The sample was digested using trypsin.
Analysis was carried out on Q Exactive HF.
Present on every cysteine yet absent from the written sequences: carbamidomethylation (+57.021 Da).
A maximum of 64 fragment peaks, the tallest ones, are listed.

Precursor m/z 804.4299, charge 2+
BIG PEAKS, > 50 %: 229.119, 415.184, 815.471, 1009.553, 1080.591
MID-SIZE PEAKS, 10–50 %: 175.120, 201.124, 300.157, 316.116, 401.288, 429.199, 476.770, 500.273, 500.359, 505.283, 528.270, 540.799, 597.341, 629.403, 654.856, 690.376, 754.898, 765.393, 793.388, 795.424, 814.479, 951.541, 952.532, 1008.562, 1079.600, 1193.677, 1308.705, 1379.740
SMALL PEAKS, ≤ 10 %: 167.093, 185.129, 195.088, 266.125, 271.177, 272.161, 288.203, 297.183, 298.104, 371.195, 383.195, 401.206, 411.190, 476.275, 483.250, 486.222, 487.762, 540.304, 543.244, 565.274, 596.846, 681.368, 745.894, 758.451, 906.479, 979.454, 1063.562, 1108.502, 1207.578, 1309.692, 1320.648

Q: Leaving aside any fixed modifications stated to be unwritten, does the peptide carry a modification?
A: Reportable modification: yes; deamidation on Q10.

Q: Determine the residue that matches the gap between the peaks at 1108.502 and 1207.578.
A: Delta = 99.076; match: valine (V) (residue mass 99.068).

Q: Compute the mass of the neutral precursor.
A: 1606.845 Da, i.e. (m/z − 1.00728) × 2.

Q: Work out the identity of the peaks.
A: 175.120 is y1 +R | 288.203 is y2 +I | 401.288 is y3 +L | 500.359 is y4 +V | 629.403 is y5 +E | 758.451 is y6 +Q[Deamidated] | 815.471 is y7 +G | 952.532 is y8 +H | 476.770 is y8^2+ | 1009.553 is y9 +G | 505.283 is y9^2+ | 1080.591 is y10 +A | 540.799 is y10^2+ | 1193.677 is y11 +I | 597.341 is y11^2+ | 1308.705 is y12 +D | 654.856 is y12^2+ | 1379.740 is y13 +A | 690.376 is y13^2+ | 754.898 is y14^2+ +E | 229.119 is b2 +VE | 300.157 is b3 +A | 415.184 is b4 +D | 528.270 is b5 +I | 793.388 is b8 +AGH | 979.454 is b10 +GQ[Deamidated] | 1108.502 is b11 +E | 1207.578 is b12 +V | 1320.648 is b13 +L | 271.177 is y2-NH3 | 1063.562 is y10-NH3 | 681.368 is y13-H2O^2+ | 745.894 is y14-H2O^2+ | 201.124 is a2 | 272.161 is a3 | 500.273 is a5 | 765.393 is a8 | 795.424 is precursor-H2O^2+ | 167.093 is int(GH-CO) | 185.129 is int(IA) | 195.088 is int(GH) | 266.125 is int(AGH) | 298.104 is int(EAD-H2O) | 316.116 is int(EAD) | 371.195 is int(ADIA) | 429.199 is int(EADI)

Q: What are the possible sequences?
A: VEADIAGHGQ[Deamidated]EVLIR
Match confidence: good

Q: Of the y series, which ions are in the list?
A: y1, y2, y3, y4, y5, y6, y7, y8, y9, y10, y11, y12, y13 and y14.